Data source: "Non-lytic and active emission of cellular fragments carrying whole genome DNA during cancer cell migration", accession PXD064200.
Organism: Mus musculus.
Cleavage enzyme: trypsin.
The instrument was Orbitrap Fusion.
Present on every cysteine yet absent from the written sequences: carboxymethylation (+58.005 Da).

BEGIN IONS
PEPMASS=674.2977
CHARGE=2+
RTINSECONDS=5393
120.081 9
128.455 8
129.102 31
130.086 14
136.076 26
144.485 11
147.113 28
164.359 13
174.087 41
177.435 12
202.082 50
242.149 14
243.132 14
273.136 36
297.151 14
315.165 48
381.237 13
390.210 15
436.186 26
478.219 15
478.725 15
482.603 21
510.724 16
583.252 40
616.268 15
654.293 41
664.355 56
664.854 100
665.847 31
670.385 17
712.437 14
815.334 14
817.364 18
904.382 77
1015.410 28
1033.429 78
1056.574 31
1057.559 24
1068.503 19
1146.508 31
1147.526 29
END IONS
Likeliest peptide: no reliable match
Observed mass: 1346.581 Da